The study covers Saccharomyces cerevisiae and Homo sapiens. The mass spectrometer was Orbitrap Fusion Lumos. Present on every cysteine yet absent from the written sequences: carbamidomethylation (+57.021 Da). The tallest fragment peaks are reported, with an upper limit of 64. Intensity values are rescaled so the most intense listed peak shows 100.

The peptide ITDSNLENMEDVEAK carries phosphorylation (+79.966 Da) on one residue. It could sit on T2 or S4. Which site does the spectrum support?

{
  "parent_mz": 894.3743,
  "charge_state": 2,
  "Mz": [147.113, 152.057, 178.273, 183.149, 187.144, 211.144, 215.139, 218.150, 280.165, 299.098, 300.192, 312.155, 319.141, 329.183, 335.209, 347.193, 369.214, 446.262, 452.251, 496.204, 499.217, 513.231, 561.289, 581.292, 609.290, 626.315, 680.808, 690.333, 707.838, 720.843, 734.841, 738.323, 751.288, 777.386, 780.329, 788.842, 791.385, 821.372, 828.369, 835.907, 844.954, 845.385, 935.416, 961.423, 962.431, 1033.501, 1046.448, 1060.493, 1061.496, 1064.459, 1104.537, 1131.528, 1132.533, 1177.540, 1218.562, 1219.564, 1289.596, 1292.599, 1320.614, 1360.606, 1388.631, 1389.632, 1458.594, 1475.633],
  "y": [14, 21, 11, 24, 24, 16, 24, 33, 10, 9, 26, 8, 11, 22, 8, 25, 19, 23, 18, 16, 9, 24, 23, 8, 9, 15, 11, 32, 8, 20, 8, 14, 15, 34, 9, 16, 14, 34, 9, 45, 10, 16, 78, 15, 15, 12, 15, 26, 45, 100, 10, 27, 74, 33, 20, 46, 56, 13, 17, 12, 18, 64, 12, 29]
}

Take b2+ at 215.139 and y12+ at 1458.594: this evidence fits S4 and not T2. The location is S4: ITDS[Phospho]NLENMEDVEAK.

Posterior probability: 99%
Peak assignments:
y1+: 147.113
y2+: 218.150
y3+: 347.193
y4+: 446.262
y5+: 561.289
y6+: 690.333
y7+: 821.372
y8+: 935.416
y9+: 1064.459
y10+: 1177.540
y12+: 1458.594
b2+: 215.139
y3-H2O+: 329.183
y9-H2O+: 1046.448
y12-H3PO4+: 1360.606
y12-H3PO4++: 680.808
y13-H3PO4+: 1475.633
y13-H3PO4++: 738.323
y14-H3PO4++: 788.842
b3-H2O+: 312.155
b5-H3PO4+: 513.231
b6-H3PO4+: 626.315
a2+: 187.144
precursor-H3PO4++: 845.385